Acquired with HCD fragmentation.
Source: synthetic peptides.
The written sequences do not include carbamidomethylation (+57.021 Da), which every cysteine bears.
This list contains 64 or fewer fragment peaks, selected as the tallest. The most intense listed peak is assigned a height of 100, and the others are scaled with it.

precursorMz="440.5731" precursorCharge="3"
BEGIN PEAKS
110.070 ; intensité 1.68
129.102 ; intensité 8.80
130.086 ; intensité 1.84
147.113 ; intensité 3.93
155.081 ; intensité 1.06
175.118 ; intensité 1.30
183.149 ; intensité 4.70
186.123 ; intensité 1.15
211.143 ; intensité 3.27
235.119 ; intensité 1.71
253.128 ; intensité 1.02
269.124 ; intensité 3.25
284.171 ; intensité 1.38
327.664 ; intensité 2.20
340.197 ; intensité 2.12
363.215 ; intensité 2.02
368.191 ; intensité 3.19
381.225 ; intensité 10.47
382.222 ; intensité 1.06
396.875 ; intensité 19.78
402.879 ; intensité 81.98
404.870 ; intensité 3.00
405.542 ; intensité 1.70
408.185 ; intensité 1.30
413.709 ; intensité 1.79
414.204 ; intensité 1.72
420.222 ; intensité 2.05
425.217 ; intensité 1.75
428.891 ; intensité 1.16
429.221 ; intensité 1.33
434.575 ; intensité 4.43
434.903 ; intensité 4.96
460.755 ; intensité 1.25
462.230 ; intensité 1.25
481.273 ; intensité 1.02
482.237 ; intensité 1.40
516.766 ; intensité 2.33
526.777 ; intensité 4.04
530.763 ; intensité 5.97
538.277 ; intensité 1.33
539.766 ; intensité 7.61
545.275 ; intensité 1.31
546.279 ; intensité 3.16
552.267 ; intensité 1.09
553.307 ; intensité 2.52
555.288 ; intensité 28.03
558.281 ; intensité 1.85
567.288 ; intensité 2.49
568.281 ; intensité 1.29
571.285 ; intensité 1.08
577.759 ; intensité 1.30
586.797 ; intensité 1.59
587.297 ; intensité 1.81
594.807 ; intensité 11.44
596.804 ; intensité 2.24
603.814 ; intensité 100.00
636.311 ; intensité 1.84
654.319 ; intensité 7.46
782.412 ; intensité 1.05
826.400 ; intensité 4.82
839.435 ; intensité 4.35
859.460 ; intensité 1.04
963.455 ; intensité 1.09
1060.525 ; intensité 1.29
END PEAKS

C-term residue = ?
Lysine [K].

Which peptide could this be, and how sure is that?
{"LPGNVGKSGEPHK": "very strong"}

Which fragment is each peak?
147.113 (y1 +K), 284.171 (y2 +H), 381.225 (y3 +P), 567.288 (y5 +GE), 654.319 (y6 +S), 327.664 (y6++), 782.412 (y7 +K), 839.435 (y8 +G), 420.222 (y8++), 526.777 (y10++ +NV), 555.288 (y11++ +G), 603.814 (y12++ +P), 402.879 (y12+++), 211.143 (b2 +LP), 481.273 (b5 +GNV), 129.102 (y1-H2O), 130.086 (y1-NH3), 363.215 (y3-H2O), 636.311 (y6-H2O), 460.755 (y9-H2O++), 546.279 (y11-H2O++), 594.807 (y12-H2O++), 183.149 (a2), 155.081 (int PG), 186.123 (int GK), 235.119 (int PH), 269.124 (int PGN), 368.191 (int PGNV), 425.217 (int PGNVG), 553.307 (int PGNVGK), 110.070 (imm(H))